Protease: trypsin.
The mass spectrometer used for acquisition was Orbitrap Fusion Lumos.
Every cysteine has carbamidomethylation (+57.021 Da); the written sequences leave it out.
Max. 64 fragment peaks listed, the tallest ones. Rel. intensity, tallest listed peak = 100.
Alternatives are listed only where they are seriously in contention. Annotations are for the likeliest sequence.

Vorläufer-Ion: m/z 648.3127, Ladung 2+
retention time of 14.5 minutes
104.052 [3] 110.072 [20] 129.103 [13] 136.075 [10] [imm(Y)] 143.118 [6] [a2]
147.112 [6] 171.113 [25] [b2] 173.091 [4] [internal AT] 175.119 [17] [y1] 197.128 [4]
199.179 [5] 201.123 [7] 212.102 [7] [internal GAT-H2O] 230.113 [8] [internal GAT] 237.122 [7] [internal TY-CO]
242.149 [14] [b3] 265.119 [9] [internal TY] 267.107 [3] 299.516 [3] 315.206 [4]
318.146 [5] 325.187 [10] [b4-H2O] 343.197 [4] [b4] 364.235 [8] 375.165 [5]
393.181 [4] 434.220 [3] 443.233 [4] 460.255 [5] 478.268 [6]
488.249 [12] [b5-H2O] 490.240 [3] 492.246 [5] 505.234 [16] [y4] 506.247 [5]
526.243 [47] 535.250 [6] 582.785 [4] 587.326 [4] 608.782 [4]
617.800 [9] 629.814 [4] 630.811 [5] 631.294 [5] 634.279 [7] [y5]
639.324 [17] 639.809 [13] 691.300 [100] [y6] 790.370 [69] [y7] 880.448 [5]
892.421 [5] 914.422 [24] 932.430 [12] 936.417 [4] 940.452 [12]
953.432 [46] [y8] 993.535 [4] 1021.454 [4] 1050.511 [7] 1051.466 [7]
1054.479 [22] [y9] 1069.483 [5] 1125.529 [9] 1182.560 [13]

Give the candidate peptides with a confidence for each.
LGATYVGESNER, probability 99%

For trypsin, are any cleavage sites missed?
No site was missed.